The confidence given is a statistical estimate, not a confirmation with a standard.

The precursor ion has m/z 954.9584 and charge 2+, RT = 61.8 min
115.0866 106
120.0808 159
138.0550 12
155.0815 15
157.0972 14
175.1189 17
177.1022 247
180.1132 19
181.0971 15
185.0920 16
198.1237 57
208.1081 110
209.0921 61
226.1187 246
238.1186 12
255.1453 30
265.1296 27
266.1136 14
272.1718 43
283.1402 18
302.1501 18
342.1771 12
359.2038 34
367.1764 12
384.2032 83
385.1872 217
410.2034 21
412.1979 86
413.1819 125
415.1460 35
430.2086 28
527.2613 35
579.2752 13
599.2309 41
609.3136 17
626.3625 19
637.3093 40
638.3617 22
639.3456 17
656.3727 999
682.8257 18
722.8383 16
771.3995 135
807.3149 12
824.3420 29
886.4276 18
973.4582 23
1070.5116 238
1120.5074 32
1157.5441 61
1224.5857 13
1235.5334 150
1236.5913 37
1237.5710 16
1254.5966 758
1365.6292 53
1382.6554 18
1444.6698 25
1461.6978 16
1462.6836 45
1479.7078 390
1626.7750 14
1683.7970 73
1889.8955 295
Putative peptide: QPGFPQPSPSDDPSLSPR, probability 99%
Mods: none; Error: +0.5 ppm; Cleavages seen: 14 of 17; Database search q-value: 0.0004; Protein: Protein phosphatase 1 regulatory subunit 14A (Ppp1r14a, Q99MC0); Location: 121-138; Residues whose order the peaks leave open: Q1-P2, P13-L15
What each peak is: 175.1189 (y(1)), 272.1718 (y(2)), 359.2038 (y(3)), 656.3727 (y(6)), 771.3995 (y(7)), 886.4276 (y(8)), 973.4582 (y(9)), 1070.5116 (y(10)), 1157.5441 (y(11)), 579.2752 (y(11)^2+), 1254.5966 (y(12)), 1382.6554 (y(13)), 1479.7078 (y(14)), 1626.7750 (y(15)), 1683.7970 (y(16)), 226.1187 (b(2)), 283.1402 (b(3)), 430.2086 (b(4)), 527.2613 (b(5)), 342.1771 (y(3)-NH3), 638.3617 (y(6)-H2O), 639.3456 (y(6)-NH3), 1236.5913 (y(12)-H2O), 1237.5710 (y(12)-NH3), 1365.6292 (y(13)-NH3), 682.8257 (y(13)-H2O^2+), 1461.6978 (y(14)-H2O), 1462.6836 (y(14)-NH3), 208.1081 (b(2)-H2O), 209.0921 (b(2)-NH3), 265.1296 (b(3)-H2O), 266.1136 (b(3)-NH3), 412.1979 (b(4)-H2O), 413.1819 (b(4)-NH3), 637.3093 (b(6)-H2O), 1120.5074 (b(11)-H2O), 1235.5334 (b(12)-H2O), 198.1237 (a(2)), 255.1453 (a(3)), 155.0815 (internal PG), 157.0972 (internal PS-CO), 185.0920 (internal PS), 302.1501 (internal PGF), 410.2034 (internal PQPS), 415.1460 (internal PSDD), 599.2309 (internal PSPSDD), 120.0808 (immonium F)

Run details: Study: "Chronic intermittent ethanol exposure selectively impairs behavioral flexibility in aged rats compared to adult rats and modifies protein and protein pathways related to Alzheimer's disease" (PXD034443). The sample comes from Rattus norvegicus. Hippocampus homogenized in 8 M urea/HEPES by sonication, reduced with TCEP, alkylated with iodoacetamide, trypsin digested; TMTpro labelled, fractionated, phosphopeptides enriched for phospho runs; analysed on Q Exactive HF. Sample details: material: hippocampus; time: young adult (8 weeks old at start); tmt mix: ethanol gavage and water gavage rats; fraction: 3. Protease used: trypsin. The measurements were made on Q Exactive HF.